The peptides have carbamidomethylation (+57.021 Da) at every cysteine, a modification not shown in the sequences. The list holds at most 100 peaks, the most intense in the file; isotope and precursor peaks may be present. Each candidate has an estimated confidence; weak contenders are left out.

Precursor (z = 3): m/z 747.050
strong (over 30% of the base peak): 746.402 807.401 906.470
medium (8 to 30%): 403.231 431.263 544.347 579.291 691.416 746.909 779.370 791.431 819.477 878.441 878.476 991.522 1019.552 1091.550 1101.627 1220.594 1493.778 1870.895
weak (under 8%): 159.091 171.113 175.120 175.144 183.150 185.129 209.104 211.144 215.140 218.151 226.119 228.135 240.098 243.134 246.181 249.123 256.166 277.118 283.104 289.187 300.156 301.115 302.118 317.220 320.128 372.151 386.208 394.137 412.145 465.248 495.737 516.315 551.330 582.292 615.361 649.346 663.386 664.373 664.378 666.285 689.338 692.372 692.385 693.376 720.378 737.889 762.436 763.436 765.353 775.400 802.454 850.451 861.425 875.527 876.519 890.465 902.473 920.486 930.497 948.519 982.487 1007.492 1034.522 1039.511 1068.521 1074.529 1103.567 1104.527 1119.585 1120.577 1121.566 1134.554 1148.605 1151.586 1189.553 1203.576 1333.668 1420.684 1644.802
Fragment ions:
  175.120 y1
  689.338 y6
  1644.802 y17
  1870.895 y19
  185.129 b2
  256.166 b3
  243.134 y4-H2O^2+
First choice: LAALPEAAAAAVVATDDGEGDRR
Probability: 90%
PTMs: none
Molecular formula: C93H155N29O35
Calculated monoisotopic mass: 2238.1240 Da
Bond coverage: 6 of 22

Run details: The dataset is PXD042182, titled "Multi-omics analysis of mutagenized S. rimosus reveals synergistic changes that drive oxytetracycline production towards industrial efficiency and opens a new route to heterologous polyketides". The specimen is from Streptomyces rimosus subsp. rimosus. The sample: material: cells. Digest: trypsin. MS/MS acquired on Q Exactive HF. Peaks come from MaxQuant's processed lists, in which most multiply charged fragments are given as 1+.